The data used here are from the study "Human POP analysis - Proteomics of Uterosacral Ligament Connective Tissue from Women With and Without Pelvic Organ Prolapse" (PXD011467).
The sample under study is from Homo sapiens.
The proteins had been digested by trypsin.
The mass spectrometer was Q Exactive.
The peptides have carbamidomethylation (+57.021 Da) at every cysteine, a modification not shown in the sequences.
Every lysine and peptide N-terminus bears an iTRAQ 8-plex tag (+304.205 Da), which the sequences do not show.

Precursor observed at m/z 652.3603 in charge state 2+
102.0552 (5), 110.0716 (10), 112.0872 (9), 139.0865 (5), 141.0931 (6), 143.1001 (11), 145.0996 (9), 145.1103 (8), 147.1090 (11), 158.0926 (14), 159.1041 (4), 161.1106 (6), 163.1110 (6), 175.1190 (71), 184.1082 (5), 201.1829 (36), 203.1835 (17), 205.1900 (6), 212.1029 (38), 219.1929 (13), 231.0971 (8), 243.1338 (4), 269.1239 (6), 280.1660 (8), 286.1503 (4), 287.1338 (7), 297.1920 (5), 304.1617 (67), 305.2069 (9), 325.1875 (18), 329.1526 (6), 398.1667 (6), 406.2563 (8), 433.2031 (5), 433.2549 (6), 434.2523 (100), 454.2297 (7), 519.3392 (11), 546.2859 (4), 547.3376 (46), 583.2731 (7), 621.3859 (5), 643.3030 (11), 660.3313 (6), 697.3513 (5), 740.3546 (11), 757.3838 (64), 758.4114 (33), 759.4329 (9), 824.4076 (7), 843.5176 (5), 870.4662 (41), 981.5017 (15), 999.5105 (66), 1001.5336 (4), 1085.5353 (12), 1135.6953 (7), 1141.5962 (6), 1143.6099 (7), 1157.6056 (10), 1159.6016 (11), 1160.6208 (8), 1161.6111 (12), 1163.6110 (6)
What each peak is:
ion	m/z
imm E	102.0552
imm R-NH3	112.0872
y(1)-NH3	158.0926
y(1)	175.1190
int. PN-CO	184.1082
int. PN	212.1029
int. IE	243.1338
y(2)-H2O	286.1503
y(2)-NH3	287.1338
y(2)	304.1617
int. LPN	325.1875
a(1)	406.2563
y(3)	433.2031
b(1)	434.2523
int. PNIE	454.2297
a(2)	519.3392
y(4)	546.2859
b(2)	547.3376
int. PNIEE	583.2731
y(5)-NH3	643.3030
y(5)	660.3313
y(6)-NH3	740.3546
y(6)	757.3838
y(7)	870.4662
Best candidate: ELPNIEER
Match confidence: 99%
PTMs: only the fixed ones
Calculated monoisotopic mass: 1302.7086 Da
Error: -2.0 ppm
Bond coverage: 7 of 7
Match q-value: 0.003
Stretches of unproven order: none